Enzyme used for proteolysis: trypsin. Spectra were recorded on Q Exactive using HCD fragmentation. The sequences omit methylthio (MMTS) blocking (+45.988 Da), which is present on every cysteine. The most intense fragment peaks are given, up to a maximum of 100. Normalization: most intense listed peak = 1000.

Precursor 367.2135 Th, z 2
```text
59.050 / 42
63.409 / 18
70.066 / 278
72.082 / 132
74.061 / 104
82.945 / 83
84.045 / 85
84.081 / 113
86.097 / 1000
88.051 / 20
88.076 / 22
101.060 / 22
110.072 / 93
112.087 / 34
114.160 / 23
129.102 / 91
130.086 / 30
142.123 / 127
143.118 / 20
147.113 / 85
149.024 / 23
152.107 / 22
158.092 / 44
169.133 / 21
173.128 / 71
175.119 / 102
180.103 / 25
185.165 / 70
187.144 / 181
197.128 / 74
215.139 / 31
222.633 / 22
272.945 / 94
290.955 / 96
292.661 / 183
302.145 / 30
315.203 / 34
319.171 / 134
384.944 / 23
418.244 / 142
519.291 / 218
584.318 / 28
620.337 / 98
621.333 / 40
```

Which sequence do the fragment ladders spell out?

The precursor m/z of 367.2135 at charge 2+ translates to a neutral mass of 732.412 Da.

y-ion series, C-terminus onward, starting at 19.018 (water plus a proton):
y1 175.119: +156.101 = R
y3 319.171: +144.052 = tentatively G + S, order unknown
y4 418.244: +99.073 = V
y5 519.291: +101.047 = T
y6 620.337: +101.046 = T
Spacing between the final y ion and MH+: 113.08 = L/I

What the steps support is LTTV(144.052 Da)R; they leave the rest open. Any L could be I.

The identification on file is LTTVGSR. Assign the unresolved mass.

Gap 144.052 -> GS (144.053)
Its calculated mass is 732.413 Da, and the precursor gives 732.412.

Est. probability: 0.99
Fragment annotation: immonium V at 72.082, immonium T at 74.061, immonium L/I at 86.097, immonium R-NH3 at 112.087, y1-NH3 at 158.092, y1 at 175.119, a2 at 187.144, b2-H2O at 197.128, b2 at 215.139, y3-NH3 at 302.145, y3 at 319.171, y4 at 418.244, y5 at 519.291, y6 at 620.337